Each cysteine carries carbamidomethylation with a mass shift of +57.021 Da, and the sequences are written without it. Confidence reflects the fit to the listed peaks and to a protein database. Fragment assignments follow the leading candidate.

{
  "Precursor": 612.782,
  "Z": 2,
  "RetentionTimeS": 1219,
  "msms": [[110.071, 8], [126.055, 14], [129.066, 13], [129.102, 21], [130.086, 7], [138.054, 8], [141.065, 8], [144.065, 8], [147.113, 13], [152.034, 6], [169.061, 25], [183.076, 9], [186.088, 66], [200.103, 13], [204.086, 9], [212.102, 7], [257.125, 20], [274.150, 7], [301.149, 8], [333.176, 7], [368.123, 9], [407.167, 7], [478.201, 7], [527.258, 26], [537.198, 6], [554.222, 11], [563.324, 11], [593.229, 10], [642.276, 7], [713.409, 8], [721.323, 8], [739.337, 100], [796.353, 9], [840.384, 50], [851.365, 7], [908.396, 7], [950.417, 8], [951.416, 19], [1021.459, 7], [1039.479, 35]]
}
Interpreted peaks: 147.113: y1 +K, 333.176: y3 +AD, 527.258: y5 +GH, 642.276: y6 +D, 739.337: y7 +P, 840.384: y8 +T, 1039.479: y10 +AQ, 186.088: b2 +GQ, 257.125: b3 +A, 129.102: y1-H2O, 130.086: y1-NH3, 721.323: y7-H2O, 950.417: y9-H2O, 951.416: y9-NH3, 1021.459: y10-H2O, 169.061: b2-NH3, 200.103: internal QA, 301.149: internal AQT, 407.167: internal PDGH, 478.201: internal PDGHA, 593.229: internal PDGHAD, 110.071: imm H
Peptide: GQAQTPDGHADK
Probability: 99%
Chemical formula: C49H77N17O20
Calculated mass: 1223.5531 Da
Matched intensity: 75%
Taxon: Homo sapiens

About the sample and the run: Taxon: Homo sapiens. The sample: material: cell line; strain: PEO4. enzyme=trypsin. Fragmentation = HCD.